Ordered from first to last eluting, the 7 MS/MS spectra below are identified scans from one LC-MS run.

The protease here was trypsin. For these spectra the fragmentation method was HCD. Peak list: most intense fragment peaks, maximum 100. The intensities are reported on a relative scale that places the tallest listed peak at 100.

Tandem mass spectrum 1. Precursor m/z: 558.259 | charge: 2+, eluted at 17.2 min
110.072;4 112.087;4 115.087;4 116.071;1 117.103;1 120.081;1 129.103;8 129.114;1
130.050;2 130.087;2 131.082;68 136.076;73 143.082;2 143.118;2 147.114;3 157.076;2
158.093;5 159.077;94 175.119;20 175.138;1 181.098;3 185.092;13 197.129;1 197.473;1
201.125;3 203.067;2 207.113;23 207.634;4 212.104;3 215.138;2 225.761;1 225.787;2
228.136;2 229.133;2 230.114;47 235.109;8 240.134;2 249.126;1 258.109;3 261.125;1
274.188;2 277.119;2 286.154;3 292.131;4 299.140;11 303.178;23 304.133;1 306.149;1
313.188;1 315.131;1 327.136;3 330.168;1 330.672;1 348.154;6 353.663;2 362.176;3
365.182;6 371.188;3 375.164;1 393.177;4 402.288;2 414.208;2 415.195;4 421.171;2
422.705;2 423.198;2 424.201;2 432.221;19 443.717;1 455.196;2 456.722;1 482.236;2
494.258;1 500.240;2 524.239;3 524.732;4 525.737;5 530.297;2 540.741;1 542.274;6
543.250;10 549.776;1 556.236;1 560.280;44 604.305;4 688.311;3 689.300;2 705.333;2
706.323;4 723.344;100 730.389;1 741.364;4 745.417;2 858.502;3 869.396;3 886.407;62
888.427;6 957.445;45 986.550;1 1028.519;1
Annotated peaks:
175.12	y1 +R
303.18	y3 +GA
432.22	y4 +Q(+0.98)
560.28	y5 +Q
723.34	y6 +Y
362.18	y6^2
886.41	y7 +Y
957.45	y8 +A
159.08	b2 +SA
230.11	b3 +A
393.18	b4 +Y
556.24	b5 +Y
158.09	y1-17
286.15	y3-17
414.21	y4-18
415.20	y4-17
543.25	y5-17
706.32	y6-17
353.66	y6-17^2
212.10	b3-18
375.16	b4-18
131.08	a2
365.18	a4
115.09	internal-AA-28
143.08	internal-AA
207.11	internal-AY-28
235.11	internal-AY
258.11	internal-QQ(+0.98)
292.13	internal-YQ
299.14	internal-YY-28
315.13	internal-QQ(+0.98)G
327.14	internal-YY
421.17	internal-YQQ(+0.98)
455.20	internal-YYQ
112.09	immonium R-17
129.11	immonium R
136.08	immonium Y
Best hit: SAAYYQQ(+0.98)GAR
Certainty: confident, 99%
Precursor neutral mass: 1114.503 Da

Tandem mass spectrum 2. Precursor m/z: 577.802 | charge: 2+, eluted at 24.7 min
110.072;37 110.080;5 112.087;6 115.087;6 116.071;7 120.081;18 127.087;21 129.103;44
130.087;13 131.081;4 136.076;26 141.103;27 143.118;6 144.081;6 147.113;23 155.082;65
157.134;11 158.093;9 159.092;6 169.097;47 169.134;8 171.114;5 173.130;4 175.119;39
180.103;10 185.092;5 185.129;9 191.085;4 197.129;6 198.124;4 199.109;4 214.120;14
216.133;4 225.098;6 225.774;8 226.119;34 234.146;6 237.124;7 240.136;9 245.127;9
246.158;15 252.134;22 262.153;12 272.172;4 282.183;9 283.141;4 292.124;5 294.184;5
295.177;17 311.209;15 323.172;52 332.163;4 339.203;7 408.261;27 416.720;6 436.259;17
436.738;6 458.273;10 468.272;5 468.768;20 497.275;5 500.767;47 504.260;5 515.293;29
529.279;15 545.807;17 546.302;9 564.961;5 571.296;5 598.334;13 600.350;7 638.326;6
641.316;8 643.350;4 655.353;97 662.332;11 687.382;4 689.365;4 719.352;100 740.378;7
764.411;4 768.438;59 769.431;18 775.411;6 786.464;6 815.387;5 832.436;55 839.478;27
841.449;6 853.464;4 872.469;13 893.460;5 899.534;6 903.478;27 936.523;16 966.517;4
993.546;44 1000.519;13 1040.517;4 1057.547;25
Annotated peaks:
175.12	y1 +R
262.15	y2 +S
458.27	y4 +PV
515.29	y5 +G
662.33	y6 +M(+15.99)
719.35	y7 +G
832.44	y8 +L
416.72	y8^2
903.48	y9 +A
1000.52	y10 +P
500.77	y10^2
1057.55	y11 +G
529.28	y11^2
155.08	b2 +PG
252.13	b3 +P
323.17	b4 +A
436.26	b5 +L
893.46	b10
158.09	y1-17
245.13	y2-17
598.33	y6-64
655.35	y7-64
768.44	y8-64
839.48	y9-64
936.52	y10-64
468.77	y10-64^2
993.55	y11-64
1040.52	y11-17
497.28	y11-64^2
127.09	a2
295.18	a4
408.26	a5
545.81	p-64^2
226.12	internal-GPA
282.18	internal-PAL
339.20	internal-GPAL
112.09	immonium R-17
Best hit: PGPALGM(+15.99)GPVSR
Certainty: confident, 99%
Precursor neutral mass: 1153.589 Da

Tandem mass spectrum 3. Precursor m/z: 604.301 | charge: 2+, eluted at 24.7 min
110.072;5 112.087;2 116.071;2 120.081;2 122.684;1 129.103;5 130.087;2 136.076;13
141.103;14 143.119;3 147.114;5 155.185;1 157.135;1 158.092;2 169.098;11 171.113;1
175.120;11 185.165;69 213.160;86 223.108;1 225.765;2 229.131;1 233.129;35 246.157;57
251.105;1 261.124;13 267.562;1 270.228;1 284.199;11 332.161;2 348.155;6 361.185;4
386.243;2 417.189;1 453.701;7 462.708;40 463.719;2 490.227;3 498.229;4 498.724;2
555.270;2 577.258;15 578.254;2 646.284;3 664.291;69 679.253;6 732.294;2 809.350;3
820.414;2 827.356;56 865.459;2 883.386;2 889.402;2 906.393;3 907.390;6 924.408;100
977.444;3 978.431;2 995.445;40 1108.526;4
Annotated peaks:
175.12	y1 +R
246.16	y2 +A
361.19	y3 +D
490.23	y4 +E
577.26	y5 +S
664.29	y6 +S
827.36	y7 +Y
924.41	y8 +P
462.71	y8^2
995.45	y9 +A
498.23	y9^2
1108.53	y10 +L
213.16	b2 +VL
284.20	b3 +A
158.09	y1-17
229.13	y2-17
646.28	y6-18
809.35	y7-18
906.39	y8-18
907.39	y8-17
453.70	y8-18^2
977.44	y9-18
185.17	a2
141.10	internal-AP-28
169.10	internal-AP
223.11	internal-YS-28
233.13	internal-PY-28
251.11	internal-YS
261.12	internal-PY
332.16	internal-APY
348.16	internal-PYS
112.09	immonium R-17
136.08	immonium Y
Best hit: VLAPYSSEDAR
Certainty: probable, 90%
Alternative assignments: IVAPYSSEDAR (unlikely, 10%)
The evidence is split between these peptides.
Precursor neutral mass: 1206.587 Da

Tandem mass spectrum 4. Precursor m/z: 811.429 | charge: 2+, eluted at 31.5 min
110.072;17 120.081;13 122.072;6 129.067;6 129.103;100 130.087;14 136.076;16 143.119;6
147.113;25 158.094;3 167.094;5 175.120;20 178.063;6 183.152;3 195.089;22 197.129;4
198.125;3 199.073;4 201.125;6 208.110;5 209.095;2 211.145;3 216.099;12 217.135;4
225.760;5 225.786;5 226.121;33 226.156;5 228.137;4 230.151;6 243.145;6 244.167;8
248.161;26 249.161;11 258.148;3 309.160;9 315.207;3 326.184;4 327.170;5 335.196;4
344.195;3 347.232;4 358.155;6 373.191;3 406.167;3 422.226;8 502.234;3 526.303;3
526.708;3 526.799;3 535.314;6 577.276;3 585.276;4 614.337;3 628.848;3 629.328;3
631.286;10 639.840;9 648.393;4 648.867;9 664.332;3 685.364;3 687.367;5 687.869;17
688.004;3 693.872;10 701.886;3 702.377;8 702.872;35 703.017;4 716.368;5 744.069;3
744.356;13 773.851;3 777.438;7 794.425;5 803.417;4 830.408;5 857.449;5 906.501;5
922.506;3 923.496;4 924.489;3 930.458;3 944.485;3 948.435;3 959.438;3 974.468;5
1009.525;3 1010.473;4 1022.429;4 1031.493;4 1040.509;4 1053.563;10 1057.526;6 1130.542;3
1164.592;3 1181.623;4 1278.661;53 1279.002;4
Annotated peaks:
147.11	y1 +K
248.16	y2 +T
335.20	y3 +S
422.23	y4 +S
535.31	y5 +I
648.39	y6 +I
777.44	y7 +E
1053.56	y9 +FQ(+0.98)
1181.62	y10 +Q
1278.66	y11 +P
639.84	y11^2
216.10	b2 +TN
344.20	b3 +K
716.37	b6 +PQF
974.47	b8 +Q(+0.98)E
129.10	y1-18
130.09	y1-17
230.15	y2-18
1164.59	y10-17
199.07	b2-17
326.18	b3-18
327.17	b3-17
373.19	internal-PQF
502.23	internal-PQFQ(+0.98)
744.36	internal-PQFQ(+0.98)EI
120.08	immonium F
Best hit: TNKPQFQ(+0.98)EIISSTK
Certainty: confident, 98%
Precursor neutral mass: 1620.843 Da

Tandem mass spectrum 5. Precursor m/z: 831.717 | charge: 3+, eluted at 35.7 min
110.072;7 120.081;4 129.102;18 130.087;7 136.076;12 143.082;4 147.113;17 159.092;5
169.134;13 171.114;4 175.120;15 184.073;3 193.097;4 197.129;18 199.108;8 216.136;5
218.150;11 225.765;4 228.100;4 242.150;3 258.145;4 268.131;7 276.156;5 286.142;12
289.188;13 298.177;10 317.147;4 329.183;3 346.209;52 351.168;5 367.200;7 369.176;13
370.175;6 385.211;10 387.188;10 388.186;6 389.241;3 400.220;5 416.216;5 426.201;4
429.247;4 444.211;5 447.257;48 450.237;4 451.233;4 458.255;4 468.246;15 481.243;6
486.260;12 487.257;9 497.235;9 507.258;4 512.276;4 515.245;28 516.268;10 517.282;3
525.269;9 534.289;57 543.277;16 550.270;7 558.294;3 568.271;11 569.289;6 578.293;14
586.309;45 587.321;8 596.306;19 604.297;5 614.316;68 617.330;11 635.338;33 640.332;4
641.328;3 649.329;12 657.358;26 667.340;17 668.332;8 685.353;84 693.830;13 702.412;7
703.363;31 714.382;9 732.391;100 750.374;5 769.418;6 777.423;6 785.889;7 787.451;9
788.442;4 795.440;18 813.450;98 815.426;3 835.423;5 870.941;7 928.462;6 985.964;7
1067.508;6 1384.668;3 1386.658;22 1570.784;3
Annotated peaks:
147.11	y1 +K
276.16	y2 +E
389.24	y3 +L
1386.66	y13
693.83	y13^2
750.37	y14^2 +L
1570.78	y15 +A
785.89	y15^2
835.42	y16^2 +V
870.94	y17^2 +A
928.46	y18^2 +N(+0.98)
985.96	y19^2 +D
1067.51	y20^2 +Y
129.10	y1-18
130.09	y1-17
258.15	y2-18
184.07	b3-18
136.08	immonium Y
Best hit: GGSTGYDN(+0.98)AVALPAGGRGDEEELEK
Certainty: probable, 90%
Precursor neutral mass: 2492.129 Da

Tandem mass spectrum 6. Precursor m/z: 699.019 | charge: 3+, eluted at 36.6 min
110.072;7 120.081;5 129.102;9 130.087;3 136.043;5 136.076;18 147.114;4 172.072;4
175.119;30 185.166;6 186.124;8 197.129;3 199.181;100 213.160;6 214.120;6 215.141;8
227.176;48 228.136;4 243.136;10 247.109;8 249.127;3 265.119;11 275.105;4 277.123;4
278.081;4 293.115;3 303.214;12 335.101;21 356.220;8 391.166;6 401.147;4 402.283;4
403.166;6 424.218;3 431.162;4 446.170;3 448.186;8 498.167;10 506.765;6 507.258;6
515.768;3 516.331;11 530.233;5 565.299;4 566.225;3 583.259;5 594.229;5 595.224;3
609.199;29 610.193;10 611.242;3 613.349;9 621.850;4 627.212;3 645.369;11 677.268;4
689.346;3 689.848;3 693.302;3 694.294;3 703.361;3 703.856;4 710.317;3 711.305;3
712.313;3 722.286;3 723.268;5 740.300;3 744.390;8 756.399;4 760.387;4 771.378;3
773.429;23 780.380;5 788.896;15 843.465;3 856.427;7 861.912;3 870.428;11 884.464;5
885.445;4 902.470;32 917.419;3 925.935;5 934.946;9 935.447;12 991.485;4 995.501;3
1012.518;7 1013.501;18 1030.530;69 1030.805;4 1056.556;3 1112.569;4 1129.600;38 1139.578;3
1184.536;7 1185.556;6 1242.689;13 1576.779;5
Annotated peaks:
175.12	y1 +R
303.21	y2 +K
402.28	y3 +V
516.33	y4 +N
645.37	y5 +E
773.43	y6 +Q
902.47	y7 +E
1030.53	y8 +Q
515.77	y8^2
1129.60	y9 +V
565.30	y9^2
1242.69	y10 +L
621.85	y10^2
703.36	y11^2 +M(+31.99)
760.39	y12^2 +N
1576.78	y13 +G
788.90	y13^2
870.43	y14^2 +Y
934.95	y15^2 +E
991.49	y16^2 +L
227.18	b2 +LL
356.22	b3 +E
756.40	y6-17
884.46	y7-18
885.45	y7-17
1012.52	y8-18
1013.50	y8-17
506.77	y8-18^2
507.26	y8-17^2
1112.57	y9-17
780.38	y13-17^2
861.91	y14-17^2
925.94	y15-18^2
199.18	a2
172.07	internal-GN
185.17	internal-LV-28
186.12	internal-NV-28
213.16	internal-LV
214.12	internal-NV
215.14	internal-LE-28
228.14	internal-VQ
243.14	internal-LE
249.13	internal-M(+31.99)L-28
265.12	internal-EY-28
275.11	internal-EY-18
277.12	internal-M(+31.99)L
278.08	internal-NM(+31.99)
293.12	internal-EY
335.10	internal-GNM(+31.99)
391.17	internal-NM(+31.99)L
448.19	internal-GNM(+31.99)L
498.17	internal-YGNM(+31.99)
136.08	immonium Y
703.86	y11^2 M+1
935.45	y15^2 M+1
Best hit: LLEYGNM(+31.99)LVQEQENVKR
Certainty: probable, 90%
Precursor neutral mass: 2094.035 Da

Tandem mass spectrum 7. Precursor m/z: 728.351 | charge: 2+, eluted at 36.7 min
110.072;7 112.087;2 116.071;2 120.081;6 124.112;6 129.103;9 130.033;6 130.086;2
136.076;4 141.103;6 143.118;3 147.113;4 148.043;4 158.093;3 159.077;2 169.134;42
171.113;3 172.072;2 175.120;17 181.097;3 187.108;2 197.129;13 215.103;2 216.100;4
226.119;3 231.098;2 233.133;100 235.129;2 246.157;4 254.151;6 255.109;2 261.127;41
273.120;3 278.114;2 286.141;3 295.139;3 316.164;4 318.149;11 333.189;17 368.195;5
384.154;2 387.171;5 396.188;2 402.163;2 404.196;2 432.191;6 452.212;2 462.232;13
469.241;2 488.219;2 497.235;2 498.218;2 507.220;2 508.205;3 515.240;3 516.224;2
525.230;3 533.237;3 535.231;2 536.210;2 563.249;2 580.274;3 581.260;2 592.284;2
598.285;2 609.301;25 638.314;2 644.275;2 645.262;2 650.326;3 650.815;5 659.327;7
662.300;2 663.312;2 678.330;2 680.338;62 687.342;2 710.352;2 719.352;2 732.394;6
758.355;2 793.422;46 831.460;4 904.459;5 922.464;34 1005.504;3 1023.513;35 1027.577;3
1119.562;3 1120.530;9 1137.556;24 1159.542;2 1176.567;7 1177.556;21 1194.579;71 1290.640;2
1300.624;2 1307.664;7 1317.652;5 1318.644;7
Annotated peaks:
175.12	y1 +R
246.16	y2 +A
333.19	y3 +S
462.23	y4 +E
609.30	y5 +F
680.34	y6 +A
793.42	y7 +I
922.46	y8 +E
1023.51	y9 +T
1137.56	y10 +N
1194.58	y11 +G
1307.66	y12 +L
261.13	b2 +M(+15.99)L
318.15	b3 +G
432.19	b4 +N
533.24	b5 +T
158.09	y1-17
316.16	y3-17
663.31	y6-17
904.46	y8-18
1005.50	y9-18
1120.53	y10-17
1176.57	y11-18
1177.56	y11-17
1290.64	y12-17
197.13	b2-64
254.15	b3-64
368.20	b4-64
469.24	b5-64
598.29	b6-64
644.28	b6-18
645.26	b6-17
233.13	a2
404.20	a4
143.12	internal-LG-28
159.08	internal-SA
171.11	internal-LG
172.07	internal-GN
216.10	internal-NT
231.10	internal-TE
255.11	internal-GNT-18
273.12	internal-GNT
402.16	internal-GNTE
112.09	immonium R-17
120.08	immonium F
Best hit: M(+15.99)LGNTEIAFESAR picked at isotope +1
Certainty: confident, 99%
Precursor neutral mass: 1454.687 Da (M+1 peak)